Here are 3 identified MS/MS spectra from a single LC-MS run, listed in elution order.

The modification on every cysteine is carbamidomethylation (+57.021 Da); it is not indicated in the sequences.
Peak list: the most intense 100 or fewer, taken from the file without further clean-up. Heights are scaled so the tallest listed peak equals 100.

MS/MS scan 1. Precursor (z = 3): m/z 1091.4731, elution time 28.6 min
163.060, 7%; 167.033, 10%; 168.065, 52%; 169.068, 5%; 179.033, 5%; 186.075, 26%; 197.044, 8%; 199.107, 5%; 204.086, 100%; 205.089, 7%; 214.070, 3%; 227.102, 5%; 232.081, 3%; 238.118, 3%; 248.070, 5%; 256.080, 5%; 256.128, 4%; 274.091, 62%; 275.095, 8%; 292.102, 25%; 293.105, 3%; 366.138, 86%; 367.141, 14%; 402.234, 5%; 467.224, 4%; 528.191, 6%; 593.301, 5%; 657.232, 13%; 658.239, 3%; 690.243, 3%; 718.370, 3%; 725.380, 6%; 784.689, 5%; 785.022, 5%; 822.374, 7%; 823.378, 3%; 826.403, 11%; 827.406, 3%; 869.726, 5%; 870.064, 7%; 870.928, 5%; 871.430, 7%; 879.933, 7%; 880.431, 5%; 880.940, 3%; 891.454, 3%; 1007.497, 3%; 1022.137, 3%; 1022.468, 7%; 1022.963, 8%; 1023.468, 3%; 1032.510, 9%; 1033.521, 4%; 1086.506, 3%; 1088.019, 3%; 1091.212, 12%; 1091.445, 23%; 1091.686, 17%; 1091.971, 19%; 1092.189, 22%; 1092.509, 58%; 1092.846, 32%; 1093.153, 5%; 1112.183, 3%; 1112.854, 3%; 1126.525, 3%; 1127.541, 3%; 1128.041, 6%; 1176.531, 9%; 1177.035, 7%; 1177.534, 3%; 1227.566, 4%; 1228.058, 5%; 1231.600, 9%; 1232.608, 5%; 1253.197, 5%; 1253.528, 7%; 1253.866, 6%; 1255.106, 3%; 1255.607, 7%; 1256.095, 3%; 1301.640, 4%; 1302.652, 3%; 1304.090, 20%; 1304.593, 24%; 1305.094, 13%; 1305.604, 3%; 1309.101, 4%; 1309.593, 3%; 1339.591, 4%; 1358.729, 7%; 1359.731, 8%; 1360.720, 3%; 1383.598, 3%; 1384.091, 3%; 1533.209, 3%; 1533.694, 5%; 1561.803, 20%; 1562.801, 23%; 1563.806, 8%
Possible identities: {"N(HexNAc4Hex5NeuAc1)VTVNILNDQTK": 0.90}
PTMs: an N-glycan of composition HexNAc4Hex5NeuAc1 on N1; Chemical formula: C130H218N22O74; Explained intensity: 45%; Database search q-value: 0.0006; Observed mass: 3271.397 Da; Order taken from the database: N1-I6, L7-K12
What each peak is: 168.065 (HexNAc-2H2O); 169.068 (HexNAc-2H2O isotope); 186.075 (HexNAc-H2O); 204.086 (HexNAc); 205.089 (HexNAc isotope); 274.091 (NeuAc-H2O); 275.095 (NeuAc-H2O isotope); 292.102 (NeuAc); 293.105 (NeuAc isotope); 366.138 (HexHexNAc); 367.141 (HexHexNAc isotope); 528.191 (Hex2HexNAc); 657.232 (HexHexNAcNeuAc); 658.239 (HexHexNAcNeuAc isotope); 718.370 (y6); 1358.729 (Y0); 1359.731 (Y0 isotope); 1561.803 (Y1); 1562.801 (Y1 isotope); 1563.806 (Y1 2nd isotope)

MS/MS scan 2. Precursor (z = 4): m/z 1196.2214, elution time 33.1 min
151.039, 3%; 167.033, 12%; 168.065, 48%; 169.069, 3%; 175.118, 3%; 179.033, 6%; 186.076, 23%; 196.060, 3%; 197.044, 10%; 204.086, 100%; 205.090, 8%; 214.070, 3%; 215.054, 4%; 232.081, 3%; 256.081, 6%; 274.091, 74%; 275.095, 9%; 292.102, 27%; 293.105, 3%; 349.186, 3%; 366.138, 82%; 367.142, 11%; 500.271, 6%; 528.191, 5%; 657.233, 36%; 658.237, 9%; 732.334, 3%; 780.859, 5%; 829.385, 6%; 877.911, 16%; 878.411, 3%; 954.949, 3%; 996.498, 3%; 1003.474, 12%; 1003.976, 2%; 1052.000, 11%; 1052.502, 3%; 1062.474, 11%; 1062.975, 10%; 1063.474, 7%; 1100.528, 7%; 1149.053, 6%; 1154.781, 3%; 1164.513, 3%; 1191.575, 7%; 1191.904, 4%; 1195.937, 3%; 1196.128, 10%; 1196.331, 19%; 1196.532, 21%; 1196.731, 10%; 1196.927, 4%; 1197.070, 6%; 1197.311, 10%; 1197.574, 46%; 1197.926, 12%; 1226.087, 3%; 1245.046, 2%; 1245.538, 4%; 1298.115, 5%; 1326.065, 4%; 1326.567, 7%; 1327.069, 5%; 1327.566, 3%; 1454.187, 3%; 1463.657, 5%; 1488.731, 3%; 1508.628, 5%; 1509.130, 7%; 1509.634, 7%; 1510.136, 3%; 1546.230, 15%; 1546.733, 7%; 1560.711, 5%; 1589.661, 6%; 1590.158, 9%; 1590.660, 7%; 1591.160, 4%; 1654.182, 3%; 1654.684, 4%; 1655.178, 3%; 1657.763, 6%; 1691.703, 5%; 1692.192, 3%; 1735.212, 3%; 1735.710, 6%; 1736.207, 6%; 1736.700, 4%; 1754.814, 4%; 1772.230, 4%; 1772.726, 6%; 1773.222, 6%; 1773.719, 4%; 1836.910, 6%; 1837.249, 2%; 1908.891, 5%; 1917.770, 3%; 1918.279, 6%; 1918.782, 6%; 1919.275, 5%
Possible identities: {"QNQCFYNSSYLNVQR with an N-glycan of composition HexNAc5Hex6NeuAc3 (+2861.000 Da) (unlocalised)": 0.90}
Observed mass: 4780.856 Da
What each peak is: 168.065 (HexNAc-2H2O); 169.069 (HexNAc-2H2O isotope); 175.118 (y1); 186.076 (HexNAc-H2O); 204.086 (HexNAc); 205.090 (HexNAc isotope); 274.091 (NeuAc-H2O); 275.095 (NeuAc-H2O isotope); 292.102 (NeuAc); 293.105 (NeuAc isotope); 366.138 (HexHexNAc); 367.142 (HexHexNAc isotope); 528.191 (Hex2HexNAc); 657.233 (HexHexNAcNeuAc); 658.237 (HexHexNAcNeuAc isotope); 1062.474 (Y1++); 1062.975 (Y1++ isotope); 1063.474 (Y1++ 2nd isotope); 1245.046 (Y3++); 1245.538 (Y3++ isotope); 1326.065 (Y4++); 1326.567 (Y4++ isotope); 1327.069 (Y4++ 2nd isotope); 1327.566 (Y4++ 3rd isotope)

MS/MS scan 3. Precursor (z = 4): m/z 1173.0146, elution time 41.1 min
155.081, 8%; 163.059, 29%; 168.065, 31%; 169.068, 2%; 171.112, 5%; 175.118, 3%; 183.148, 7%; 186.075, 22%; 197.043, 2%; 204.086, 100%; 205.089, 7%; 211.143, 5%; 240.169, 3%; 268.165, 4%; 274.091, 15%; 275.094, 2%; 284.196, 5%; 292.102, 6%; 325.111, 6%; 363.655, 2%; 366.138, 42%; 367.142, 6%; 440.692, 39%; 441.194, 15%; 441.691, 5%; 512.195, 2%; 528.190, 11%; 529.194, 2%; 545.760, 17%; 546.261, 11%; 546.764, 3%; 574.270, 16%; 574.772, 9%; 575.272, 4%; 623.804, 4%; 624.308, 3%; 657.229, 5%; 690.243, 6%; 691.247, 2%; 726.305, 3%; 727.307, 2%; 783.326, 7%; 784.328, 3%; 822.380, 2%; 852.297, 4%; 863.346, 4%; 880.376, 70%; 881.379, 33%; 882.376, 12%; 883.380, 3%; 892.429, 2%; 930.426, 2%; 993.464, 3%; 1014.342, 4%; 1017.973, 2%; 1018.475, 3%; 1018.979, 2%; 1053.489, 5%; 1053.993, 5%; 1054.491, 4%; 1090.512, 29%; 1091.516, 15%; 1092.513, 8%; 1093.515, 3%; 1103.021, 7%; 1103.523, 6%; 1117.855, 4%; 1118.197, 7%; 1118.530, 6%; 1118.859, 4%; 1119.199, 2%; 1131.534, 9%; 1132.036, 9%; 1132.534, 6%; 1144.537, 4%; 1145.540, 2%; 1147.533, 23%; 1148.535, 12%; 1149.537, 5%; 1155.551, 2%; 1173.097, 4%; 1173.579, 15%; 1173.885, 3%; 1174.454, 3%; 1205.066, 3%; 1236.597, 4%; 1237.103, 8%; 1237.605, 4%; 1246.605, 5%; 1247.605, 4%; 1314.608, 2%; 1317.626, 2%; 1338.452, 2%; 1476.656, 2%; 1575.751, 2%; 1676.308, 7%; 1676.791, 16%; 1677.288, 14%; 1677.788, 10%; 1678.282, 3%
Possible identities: {"AVIFFGDQEHPNVTEFAVGPLPGPCYMR carrying about 1541 Da of N-glycan of unsettled composition": 0.90}
Observed mass: 4688.029 Da
What each peak is: 155.081 (internal GP); 168.065 (HexNAc-2H2O); 169.068 (HexNAc-2H2O isotope); 171.112 (b2); 175.118 (y1); 183.148 (internal PL-CO); 186.075 (HexNAc-H2O); 204.086 (HexNAc); 205.089 (HexNAc isotope); 211.143 (internal PL); 268.165 (internal GPL); 284.196 (b3); 363.655 (y5++); 366.138 (HexHexNAc); 367.142 (HexHexNAc isotope); 440.692 (y7++); 441.194 (y7++ isotope); 441.691 (y7++ 2nd isotope); 528.190 (Hex2HexNAc); 529.194 (Hex2HexNAc isotope); 545.760 (y9++); 546.261 (y9++ isotope); 546.764 (y9++ 2nd isotope); 574.270 (y10++); 574.772 (y10++ isotope); 575.272 (y10++ 2nd isotope); 623.804 (y11++); 624.308 (y11++ isotope); 726.305 (y5); 727.307 (y5 isotope); 783.326 (y6); 784.328 (y6 isotope); 863.346 (y7-NH3); 880.376 (y7); 881.379 (y7 isotope); 882.376 (y7 2nd isotope); 883.380 (y7 3rd isotope); 993.464 (y8); 1090.512 (y9); 1091.516 (y9 isotope); 1092.513 (y9 2nd isotope); 1093.515 (y9 3rd isotope); 1117.855 (Y1+++); 1118.197 (Y1+++ isotope); 1118.530 (Y1+++ 2nd isotope); 1118.859 (Y1+++ 3rd isotope); 1144.537 (b10); 1145.540 (b10 isotope); 1147.533 (y10); 1148.535 (y10 isotope); 1149.537 (y10 2nd isotope); 1246.605 (y11); 1247.605 (y11 isotope); 1676.791 (y15-H2O); 1677.788 (y15-H2O isotope)

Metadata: Proteins were digested with trypsin. Method used for fragmentation: HCD.